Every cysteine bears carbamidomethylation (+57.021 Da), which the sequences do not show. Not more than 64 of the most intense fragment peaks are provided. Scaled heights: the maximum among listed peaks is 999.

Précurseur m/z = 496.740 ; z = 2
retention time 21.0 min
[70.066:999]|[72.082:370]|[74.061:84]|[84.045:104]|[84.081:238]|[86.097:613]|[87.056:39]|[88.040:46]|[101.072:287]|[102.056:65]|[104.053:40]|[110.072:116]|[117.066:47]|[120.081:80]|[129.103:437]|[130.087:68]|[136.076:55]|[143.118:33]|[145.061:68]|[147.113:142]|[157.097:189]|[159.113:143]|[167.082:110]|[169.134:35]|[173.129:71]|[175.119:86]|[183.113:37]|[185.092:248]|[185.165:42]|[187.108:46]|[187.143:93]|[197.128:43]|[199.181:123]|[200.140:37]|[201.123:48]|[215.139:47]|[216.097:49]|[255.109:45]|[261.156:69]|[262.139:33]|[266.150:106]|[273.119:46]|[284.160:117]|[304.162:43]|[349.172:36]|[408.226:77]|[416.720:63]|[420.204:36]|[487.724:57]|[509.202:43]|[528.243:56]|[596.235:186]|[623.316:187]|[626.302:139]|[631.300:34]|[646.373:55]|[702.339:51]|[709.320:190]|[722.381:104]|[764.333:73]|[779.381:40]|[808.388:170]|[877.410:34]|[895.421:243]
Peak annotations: 70.07 [immonium P], 72.08 [immonium V], 84.08 [immonium K-NH3], 86.10 [immonium L/I], 88.04 [immonium D], 129.10 [y1-H2O], 130.09 [y1-NH3], 147.11 [y1], 157.10 [a2], 159.11 [int SV-CO], 167.08 [b2-H2O], 173.13 [int IS-CO], 183.11 [int IS-H2O], 185.09 [b2], 187.11 [int SV], 201.12 [int IS], 262.14 [y2], 266.15 [b3-H2O], 284.16 [b3], 349.17 [y3], 509.20 [y4], 596.24 [y5], 626.30 [b6-H2O], 709.32 [y6], 808.39 [y7], 877.41 [y8-H2O], 895.42 [y8]
Suggested sequence: PSVISCSDK
Confidence: 99%
Mods: only the fixed ones
Chemical formula: C40H69N11O16S
Share of listed intensity explained: 66%
Cleavages seen: 8 of 8
Source protein: VSP with INR (GL50803_0014586, A0A644F893)
Residues: 133-141

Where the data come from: The sample under study is from Giardia lamblia ATCC 50803. Conditions of this sample: material: trophozoite cells; medium: TYI-S-33; strain: WB-C6; genotype: parental, metronidazole sensitive. Cleaved with trypsin. MS/MS on Q Exactive Plus, fragmentation by HCD.